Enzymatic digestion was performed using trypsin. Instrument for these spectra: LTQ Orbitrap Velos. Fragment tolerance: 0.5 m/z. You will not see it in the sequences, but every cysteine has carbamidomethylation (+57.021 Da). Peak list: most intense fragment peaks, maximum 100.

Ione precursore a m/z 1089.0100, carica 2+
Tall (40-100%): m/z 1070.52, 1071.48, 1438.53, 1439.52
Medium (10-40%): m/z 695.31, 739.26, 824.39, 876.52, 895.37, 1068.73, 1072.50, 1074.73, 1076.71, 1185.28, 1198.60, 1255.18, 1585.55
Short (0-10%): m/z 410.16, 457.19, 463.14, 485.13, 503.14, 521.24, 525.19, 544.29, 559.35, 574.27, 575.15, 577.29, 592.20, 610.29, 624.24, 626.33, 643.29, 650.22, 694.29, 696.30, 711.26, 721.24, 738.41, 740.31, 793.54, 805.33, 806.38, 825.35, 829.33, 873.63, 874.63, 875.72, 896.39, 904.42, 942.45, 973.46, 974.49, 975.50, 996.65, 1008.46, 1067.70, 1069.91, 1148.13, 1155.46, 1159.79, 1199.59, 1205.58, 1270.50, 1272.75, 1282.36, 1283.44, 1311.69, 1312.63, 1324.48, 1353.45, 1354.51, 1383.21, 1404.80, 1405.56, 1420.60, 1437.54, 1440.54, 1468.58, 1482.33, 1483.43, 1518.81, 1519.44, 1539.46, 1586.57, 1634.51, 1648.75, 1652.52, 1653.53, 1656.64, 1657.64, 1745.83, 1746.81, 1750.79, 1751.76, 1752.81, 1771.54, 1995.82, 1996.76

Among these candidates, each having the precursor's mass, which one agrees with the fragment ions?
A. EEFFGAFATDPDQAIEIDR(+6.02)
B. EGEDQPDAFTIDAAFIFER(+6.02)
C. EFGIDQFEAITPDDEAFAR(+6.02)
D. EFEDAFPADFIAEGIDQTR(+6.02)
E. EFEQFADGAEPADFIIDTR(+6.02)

D - EFEDAFPADFIAEGIDQTR(+6.02).

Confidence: 99%
Peak annotations: y3 (410.16), b4-H2O (503.14), y4 (525.19), b5-H2O (574.27), b5-H2O isotope (575.15), b5 (592.20), y6 (695.31), y6 isotope (696.30), a6 (711.26), b6-H2O (721.24), b6 (739.26), b6 isotope (740.31), y14++ (793.54), y7 (824.39), y7 isotope (825.35), y8 (895.37), y8 isotope (896.39), y9 (1008.46), y10 (1155.46), y11 (1270.50), b11 (1282.36), b11 isotope (1283.44), y12-NH3 (1324.48), b12 (1353.45), b12 isotope (1354.51), y13-H2O (1420.60), y13 (1438.53), y13 isotope (1439.52), b14 (1539.46), y14 (1585.55), y14 isotope (1586.57), b15-H2O (1634.51), b15 (1652.52), b15 isotope (1653.53), y15 (1656.64), y15 isotope (1657.64), b18 (1996.76)